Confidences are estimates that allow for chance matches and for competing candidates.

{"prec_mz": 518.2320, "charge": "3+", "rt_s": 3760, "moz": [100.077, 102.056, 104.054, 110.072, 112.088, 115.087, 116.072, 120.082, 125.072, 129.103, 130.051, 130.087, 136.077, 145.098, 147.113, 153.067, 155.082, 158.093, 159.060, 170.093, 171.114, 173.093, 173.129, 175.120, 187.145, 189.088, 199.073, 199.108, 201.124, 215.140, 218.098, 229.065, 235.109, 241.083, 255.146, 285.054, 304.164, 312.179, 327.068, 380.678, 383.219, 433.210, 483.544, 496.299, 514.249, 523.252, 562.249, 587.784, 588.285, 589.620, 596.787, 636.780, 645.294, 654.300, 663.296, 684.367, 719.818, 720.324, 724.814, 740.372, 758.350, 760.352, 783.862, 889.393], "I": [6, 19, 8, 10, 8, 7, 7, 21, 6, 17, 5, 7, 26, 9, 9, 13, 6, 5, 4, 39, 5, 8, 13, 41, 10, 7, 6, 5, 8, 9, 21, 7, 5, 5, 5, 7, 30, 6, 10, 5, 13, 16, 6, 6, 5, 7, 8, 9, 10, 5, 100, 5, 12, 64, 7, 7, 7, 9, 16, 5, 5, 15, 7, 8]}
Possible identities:
#1 NMDFREPTEEER, probability 99%
Formula: C63H97N19O25S; Mass error: +7.6 ppm; Bonds covered: 11 of 11; Protein match: Eukaryotic translation initiation factor 4H (EIF4H, Q15056); Species: Homo sapiens; Neutral mass: 1551.674 Da; Order taken from the database: none
Marked peaks: 102.06 Imm-E | 104.05 Imm-M | 112.09 Imm-R-NH3 | 120.08 Imm-F | 158.09 y1-NH3 | 171.11 internal PT-CO | 175.12 y1 | 199.11 internal PT | 218.10 a2 | 229.07 b2-NH3 | 304.16 y2 | 380.68 y6 2+ | 433.21 y3 | 514.25 y8-H2O 2+ | 523.25 y8 2+ | 562.25 y4 | 587.78 y9-H2O 2+ | 588.29 y9-H2O 2+ iso1 | 596.79 y9 2+ | 645.29 y5-H2O | 654.30 y10 2+ | 663.30 y5 | 719.82 y11 2+ | 720.32 y11 2+ iso1 | 760.35 y6 | 889.39 y7

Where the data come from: Species of origin: Homo sapiens. Sample conditions: method: Q Exactive, LC-MS/MS. Fragment ions were generated by HCD.